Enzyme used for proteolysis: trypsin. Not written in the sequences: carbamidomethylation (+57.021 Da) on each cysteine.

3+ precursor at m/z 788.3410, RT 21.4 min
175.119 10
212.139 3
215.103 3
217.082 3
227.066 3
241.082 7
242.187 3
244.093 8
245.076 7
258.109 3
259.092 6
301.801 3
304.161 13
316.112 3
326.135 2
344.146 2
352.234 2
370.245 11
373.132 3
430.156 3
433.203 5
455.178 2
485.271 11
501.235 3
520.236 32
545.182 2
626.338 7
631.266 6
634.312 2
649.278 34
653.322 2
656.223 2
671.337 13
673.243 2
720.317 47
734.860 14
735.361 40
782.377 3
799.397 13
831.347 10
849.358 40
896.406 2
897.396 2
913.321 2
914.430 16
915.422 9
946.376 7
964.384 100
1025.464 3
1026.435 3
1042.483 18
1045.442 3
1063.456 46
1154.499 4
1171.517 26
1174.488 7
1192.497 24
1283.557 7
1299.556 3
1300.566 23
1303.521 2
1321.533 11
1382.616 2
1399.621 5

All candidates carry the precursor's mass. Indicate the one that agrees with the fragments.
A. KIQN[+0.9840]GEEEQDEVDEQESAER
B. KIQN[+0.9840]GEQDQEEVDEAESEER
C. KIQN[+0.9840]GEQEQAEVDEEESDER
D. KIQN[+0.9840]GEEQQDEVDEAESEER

B: KIQN[+0.9840]GEQDQEEVDEAESEER. Matching b and y ions: 6 for A, 21 for B, 7 for C and 17 for D.

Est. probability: 99%
Annotation: y8+ at 964.384; y6+ at 720.317; y9+ at 1063.456; y7+ at 849.358; y5+ at 649.278; y4+ at 520.236; b10+ at 1171.517; y10+ at 1192.497; b11+ at 1300.566; b9+ at 1042.483; b8+ at 914.430; b6+ at 671.337; y2+ at 304.161; b7+ at 799.397; b3+ at 370.245; b4+ at 485.271; y11+ at 1321.533; y7-H2O+ at 831.347; y1+ at 175.119; internal QN[+0.9840] at 244.093; y8-H2O+ at 946.376; y10-H2O+ at 1174.488; internal DE at 245.076; internal EE-H2O at 241.082; y5-H2O+ at 631.266; internal EE at 259.092; y3+ at 433.203; b12+ at 1399.621; b10-NH3+ at 1154.499; b9-NH3+ at 1025.464; internal QN[+0.9840]GE at 430.156; b2+ at 242.187; internal EQ at 258.109; y9-H2O+ at 1045.442; b7-NH3+ at 782.377; internal EQD at 373.132; internal DEA at 316.112; internal ES at 217.082; internal VD at 215.103; internal DE-H2O at 227.066; internal EVD-H2O at 326.135; internal EVD at 344.146; b3-H2O+ at 352.234; b6-H2O+ at 653.322; b8-H2O+ at 896.406; y11-H2O+ at 1303.521; b8-NH3+ at 897.396; b12-NH3+ at 1382.616